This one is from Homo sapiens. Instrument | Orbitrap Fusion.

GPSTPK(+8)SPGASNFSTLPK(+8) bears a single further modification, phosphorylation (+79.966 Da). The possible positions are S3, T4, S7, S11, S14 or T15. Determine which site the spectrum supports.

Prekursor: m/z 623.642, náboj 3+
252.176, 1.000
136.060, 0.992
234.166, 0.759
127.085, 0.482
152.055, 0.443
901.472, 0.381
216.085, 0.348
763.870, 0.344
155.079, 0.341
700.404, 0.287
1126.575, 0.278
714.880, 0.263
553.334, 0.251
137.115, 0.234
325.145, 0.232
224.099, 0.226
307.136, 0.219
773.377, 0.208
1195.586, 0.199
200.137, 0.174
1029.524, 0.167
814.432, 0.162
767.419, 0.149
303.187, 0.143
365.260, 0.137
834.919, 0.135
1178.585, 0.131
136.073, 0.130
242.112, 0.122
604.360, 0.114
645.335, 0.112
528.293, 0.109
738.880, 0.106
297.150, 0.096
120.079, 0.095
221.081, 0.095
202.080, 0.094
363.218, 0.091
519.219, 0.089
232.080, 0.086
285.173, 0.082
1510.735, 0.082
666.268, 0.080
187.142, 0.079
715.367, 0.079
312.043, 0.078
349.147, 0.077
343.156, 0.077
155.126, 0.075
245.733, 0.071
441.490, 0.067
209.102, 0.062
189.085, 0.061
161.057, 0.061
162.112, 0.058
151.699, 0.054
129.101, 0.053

The modification is on S7: GPSTPK(+8)S(ph)PGASNFSTLPK(+8). Modification at S7 explains b4 at 343.156 and y14++ at 763.870; modification at T4 does not. Compatible with b3 at 242.112, b4 at 343.156 and y14++ at 763.870: S7. Not compatible: S3. ion(s): y8 at 901.472, y10 at 1029.524 and y11 at 1126.575 | fits: S7 | does not fit: S11.

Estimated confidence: 99%
Interpreted peaks: 120.079 (immonium F), 127.085 (a2), 137.115 (y1-H2O), 155.079 (b2), 155.126 (y1), 189.085 (ST internal), 202.080 (SN internal), 224.099 (b3-H2O), 234.166 (y2-H2O), 242.112 (b3), 252.176 (y2), 325.145 (b4-H2O), 343.156 (b4), 349.147 (SNF internal), 365.260 (y3), 519.219 (b11-H2O++), 553.334 (y5), 645.335 (b7-H3PO4), 700.404 (y6), 714.880 (y14-H3PO4++), 763.870 (y14++), 814.432 (y7), 901.472 (y8), 1029.524 (y10), 1126.575 (y11), 1195.586 (y12-H3PO4)